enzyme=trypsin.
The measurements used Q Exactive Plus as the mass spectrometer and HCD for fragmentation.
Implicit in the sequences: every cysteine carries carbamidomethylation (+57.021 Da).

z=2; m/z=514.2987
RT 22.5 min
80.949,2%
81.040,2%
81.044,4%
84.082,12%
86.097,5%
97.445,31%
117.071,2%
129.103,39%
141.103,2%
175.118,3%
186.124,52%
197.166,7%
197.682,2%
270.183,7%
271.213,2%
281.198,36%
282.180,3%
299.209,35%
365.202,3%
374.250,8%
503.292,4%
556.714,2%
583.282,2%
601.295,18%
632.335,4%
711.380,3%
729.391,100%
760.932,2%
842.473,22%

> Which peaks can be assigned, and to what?
84.08 -> imm K-NH3; 86.10 -> imm L/I; 129.10 -> y1-H2O; 186.12 -> b2; 271.21 -> a3; 281.20 -> b3-H2O; 282.18 -> b3-NH3; 299.21 -> b3; 365.20 -> y6 2+; 374.25 -> y3; 503.29 -> y4; 583.28 -> internal PEEAR; 632.34 -> y5; 711.38 -> y6-H2O; 729.39 -> y6; 842.47 -> y7

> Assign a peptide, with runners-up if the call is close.
GKLPEEARK - confident, 99%